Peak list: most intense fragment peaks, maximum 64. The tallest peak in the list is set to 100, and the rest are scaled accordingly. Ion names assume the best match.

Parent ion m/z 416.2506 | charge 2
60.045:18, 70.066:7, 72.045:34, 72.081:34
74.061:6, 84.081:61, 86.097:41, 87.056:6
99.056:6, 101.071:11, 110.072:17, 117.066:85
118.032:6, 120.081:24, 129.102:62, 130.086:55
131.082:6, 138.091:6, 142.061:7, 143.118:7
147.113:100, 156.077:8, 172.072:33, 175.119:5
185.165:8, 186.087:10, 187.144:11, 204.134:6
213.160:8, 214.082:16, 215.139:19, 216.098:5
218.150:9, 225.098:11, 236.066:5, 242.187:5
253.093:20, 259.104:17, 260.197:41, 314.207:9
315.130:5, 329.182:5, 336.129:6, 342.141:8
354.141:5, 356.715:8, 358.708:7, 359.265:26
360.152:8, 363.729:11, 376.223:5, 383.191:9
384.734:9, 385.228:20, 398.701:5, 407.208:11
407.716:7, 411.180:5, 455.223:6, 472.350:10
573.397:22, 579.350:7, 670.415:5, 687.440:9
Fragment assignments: imm. S at 60.045 | imm. V at 72.081 | imm. T at 74.061 | imm. K-NH3 at 84.081 | imm. L/I at 86.097 | imm. N at 87.056 | a1 at 117.066 | y1-H2O at 129.102 | y1-NH3 at 130.086 | y1 at 147.113 | internal IV-CO at 185.165 | internal TI-CO at 187.144 | internal IV at 213.160 | internal TI at 215.139 | internal NT at 216.098 | y2-H2O at 242.187 | b2 at 259.104 | y2 at 260.197 | internal TIV at 314.207 | internal NTI at 329.182 | b3-H2O at 342.141 | y3 at 359.265 | b3 at 360.152 | b4-H2O at 455.223 | y4 at 472.350 | y5 at 573.397 | y6-NH3 at 670.415 | y6 at 687.440
Likeliest peptide: [+57.0215]-SNTIVLK
Assignment confidence: 0.85
Runners-up: something else, 0.15
Modified residues: carbamidomethylation on the N-terminus
Precursor error: +0.6 ppm
Matched intensity: 65%
Bond coverage: 6 of 6
Neutral mass: 830.487 Da
Residues whose order the peaks leave open: none

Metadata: Sample details: method: data-dependent acquisition. Cleaved with trypsin. The data were collected using HCD fragmentation.